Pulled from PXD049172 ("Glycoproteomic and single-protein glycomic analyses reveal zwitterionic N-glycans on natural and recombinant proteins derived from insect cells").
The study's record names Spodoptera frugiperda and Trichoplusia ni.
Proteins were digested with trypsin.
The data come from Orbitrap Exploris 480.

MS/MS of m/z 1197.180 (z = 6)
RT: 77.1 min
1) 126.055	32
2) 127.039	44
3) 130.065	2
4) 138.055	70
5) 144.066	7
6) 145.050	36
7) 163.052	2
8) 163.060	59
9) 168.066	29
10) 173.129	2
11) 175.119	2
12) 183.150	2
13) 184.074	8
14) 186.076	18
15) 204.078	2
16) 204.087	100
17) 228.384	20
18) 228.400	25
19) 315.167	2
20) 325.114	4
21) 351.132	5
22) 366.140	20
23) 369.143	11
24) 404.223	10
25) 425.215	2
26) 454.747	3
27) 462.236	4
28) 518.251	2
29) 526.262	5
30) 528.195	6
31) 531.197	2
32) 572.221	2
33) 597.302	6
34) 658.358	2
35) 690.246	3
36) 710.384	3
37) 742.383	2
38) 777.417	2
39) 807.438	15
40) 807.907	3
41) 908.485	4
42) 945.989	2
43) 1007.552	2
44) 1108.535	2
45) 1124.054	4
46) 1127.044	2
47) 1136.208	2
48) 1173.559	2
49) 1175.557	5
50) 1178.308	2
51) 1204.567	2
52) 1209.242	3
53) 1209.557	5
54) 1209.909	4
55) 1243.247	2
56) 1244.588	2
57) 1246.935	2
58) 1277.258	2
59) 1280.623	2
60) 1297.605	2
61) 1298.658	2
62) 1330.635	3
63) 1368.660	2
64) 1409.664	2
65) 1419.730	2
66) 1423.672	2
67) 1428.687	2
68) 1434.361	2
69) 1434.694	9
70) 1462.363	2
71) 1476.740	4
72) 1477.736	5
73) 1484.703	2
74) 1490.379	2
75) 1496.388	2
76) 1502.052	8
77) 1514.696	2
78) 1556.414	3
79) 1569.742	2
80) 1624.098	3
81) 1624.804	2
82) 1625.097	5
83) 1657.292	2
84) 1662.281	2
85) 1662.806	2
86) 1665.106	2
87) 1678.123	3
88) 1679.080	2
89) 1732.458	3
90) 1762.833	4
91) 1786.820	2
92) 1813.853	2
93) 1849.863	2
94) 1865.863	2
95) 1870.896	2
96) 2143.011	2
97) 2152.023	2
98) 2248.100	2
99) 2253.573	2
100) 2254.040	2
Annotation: nothing assigned
Top hit: unknown
Neutral mass: 7177.036 Da